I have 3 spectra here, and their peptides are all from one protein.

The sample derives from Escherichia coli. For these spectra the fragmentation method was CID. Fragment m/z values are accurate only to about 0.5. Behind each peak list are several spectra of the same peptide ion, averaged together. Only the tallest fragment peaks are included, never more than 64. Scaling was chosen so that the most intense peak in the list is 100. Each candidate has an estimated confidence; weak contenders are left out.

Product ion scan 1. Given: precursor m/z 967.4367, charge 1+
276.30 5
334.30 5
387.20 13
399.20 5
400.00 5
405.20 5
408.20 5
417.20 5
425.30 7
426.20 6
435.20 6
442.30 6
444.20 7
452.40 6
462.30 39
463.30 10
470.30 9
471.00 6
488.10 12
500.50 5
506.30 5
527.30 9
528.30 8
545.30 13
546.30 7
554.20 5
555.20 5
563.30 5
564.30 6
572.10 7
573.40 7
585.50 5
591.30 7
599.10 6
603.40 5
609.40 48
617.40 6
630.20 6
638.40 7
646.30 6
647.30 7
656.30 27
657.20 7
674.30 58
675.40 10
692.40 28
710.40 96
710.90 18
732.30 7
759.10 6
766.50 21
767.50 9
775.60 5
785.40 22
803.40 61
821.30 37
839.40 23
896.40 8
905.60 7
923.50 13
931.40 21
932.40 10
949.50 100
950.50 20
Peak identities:
949.50: prec-H2O
710.40: y_6
803.40: b_8-H2O
674.30: b_7-H2O
609.40: y_5
462.30: y_4
821.30: b_8
692.40: b_7 or y_6-H2O
839.40: y_7
545.30: b_6-H2O
387.20: y_3-H2O
463.30: y_4 iso1
675.40: b_7-H2O iso1
896.40: y_8
Leading candidate: AGETFGEEK
Chance of being right: 99%

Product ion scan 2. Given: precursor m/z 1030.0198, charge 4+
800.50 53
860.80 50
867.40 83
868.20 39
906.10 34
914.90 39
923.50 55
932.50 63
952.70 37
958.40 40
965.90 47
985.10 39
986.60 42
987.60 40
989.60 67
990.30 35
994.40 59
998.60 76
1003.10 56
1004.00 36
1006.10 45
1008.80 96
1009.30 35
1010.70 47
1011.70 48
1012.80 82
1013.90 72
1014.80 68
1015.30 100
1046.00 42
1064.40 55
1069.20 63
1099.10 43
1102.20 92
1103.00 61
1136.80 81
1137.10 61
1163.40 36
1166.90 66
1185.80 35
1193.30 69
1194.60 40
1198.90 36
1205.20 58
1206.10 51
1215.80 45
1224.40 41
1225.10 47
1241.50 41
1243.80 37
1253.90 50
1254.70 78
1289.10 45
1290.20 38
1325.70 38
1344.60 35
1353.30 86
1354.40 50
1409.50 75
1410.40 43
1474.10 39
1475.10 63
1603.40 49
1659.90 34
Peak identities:
1102.20: b_20(2+)
1353.30: b_24(2+)
1136.80: y_19(2+)
1193.30: y_20(2+)
1166.90: b_21(2+)
800.50: y_7
1224.40: b_22(2+)
1474.10: b_26(2+)
Leading candidate: AGETFGEEKEAIFEGHIMLLEDEELEQEIIALIKDK
Chance of being right: 99%

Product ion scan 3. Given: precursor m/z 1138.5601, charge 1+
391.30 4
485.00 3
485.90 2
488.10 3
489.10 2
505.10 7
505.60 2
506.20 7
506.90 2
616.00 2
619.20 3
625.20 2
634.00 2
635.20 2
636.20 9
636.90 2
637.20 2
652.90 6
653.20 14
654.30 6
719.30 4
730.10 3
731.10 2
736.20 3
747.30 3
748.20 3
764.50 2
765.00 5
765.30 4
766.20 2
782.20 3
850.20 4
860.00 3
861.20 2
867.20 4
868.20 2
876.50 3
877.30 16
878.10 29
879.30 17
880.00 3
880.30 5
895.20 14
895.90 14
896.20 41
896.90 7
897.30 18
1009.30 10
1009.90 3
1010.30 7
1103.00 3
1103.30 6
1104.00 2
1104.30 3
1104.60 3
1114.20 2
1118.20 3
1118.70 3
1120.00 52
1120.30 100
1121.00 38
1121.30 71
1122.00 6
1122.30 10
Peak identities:
1120.30: prec-H2O
896.20: y_7
877.30: b_7-H2O
895.20: b_7
1009.30: y_8
636.20: y_5
Leading candidate: ELPYMNFPK
Chance of being right: 99%

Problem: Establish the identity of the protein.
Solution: Phosphoenolpyruvate-protein phosphotransferase (ptsI, P08839).

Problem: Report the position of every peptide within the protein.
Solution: AGETFGEEK (61-69), AGETFGEEKEAIFEGHIMLLEDEELEQEIIALIKDK (61-96), ELPYMNFPK (341-349).

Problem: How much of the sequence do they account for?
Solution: Coverage = 45/575 residues = 8%.